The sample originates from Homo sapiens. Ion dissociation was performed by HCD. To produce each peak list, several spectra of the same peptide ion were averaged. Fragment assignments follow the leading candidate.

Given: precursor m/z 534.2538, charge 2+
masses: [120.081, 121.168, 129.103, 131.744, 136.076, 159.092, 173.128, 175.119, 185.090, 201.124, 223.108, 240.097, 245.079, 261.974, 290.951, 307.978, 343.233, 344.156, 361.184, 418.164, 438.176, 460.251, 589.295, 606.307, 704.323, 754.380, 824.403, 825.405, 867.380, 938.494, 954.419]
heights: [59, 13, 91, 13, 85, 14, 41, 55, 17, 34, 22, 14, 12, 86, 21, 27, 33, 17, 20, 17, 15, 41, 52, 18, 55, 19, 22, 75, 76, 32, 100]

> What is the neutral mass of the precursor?
The expression (m/z − 1.00728) × 2 evaluates to 1066.493 Da.

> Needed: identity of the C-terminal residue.
Arginine, written R.

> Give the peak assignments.
175.119	y1+
361.184	y3+
460.251	y4+
589.295	y5+
704.323	y6+
867.380	y7+
954.419	y8+
201.124	b2+
344.156	y3-NH3+
173.128	a2+
245.079	int DE
136.076	Imm-Y

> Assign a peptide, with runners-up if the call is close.
1. ISYDEVGER (0.99)